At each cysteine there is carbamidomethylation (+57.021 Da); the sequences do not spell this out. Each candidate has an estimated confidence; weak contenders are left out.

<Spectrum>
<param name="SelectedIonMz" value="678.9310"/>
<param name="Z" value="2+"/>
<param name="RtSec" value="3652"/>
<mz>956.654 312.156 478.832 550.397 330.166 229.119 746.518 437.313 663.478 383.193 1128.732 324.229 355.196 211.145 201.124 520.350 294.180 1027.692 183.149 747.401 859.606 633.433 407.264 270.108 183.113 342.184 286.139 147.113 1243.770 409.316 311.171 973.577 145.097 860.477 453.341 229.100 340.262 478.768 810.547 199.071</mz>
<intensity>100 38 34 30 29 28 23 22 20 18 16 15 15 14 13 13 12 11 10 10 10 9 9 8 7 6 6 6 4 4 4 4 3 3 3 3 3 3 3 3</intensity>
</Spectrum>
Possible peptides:
* LDTAPILILIFK: high, 99%
Modifications: none
Precursor error: +3.4 ppm
Share of listed intensity explained: 86%
Bond coverage: 11 of 11
From protein: Iodotyrosine deiodinase 1 (IYD, Q6PHW0)
Observed mass: 1355.847 Da
Residues whose order the peaks leave open: none
Assigned peaks:
ion	m/z
y8	956.654
b3-H2O	312.156
y8²⁺	478.832
int. PILIL	550.397
b3	330.166
b2	229.119
y6	746.518
int. PILI	437.313
int. PILILI	663.478
b4-H2O	383.193
y10	1128.732
int. PIL	324.229
int. PI	211.145
a2	201.124
y4	520.350
y2	294.180
y9	1027.692
int. PI-CO	183.149
y7	859.606
y5	633.433
y3	407.264
y1	147.113
y11	1243.770
int. ILIL	453.341
int. ILI	340.262

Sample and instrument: The sample comes from Homo sapiens. Method used for fragmentation: HCD.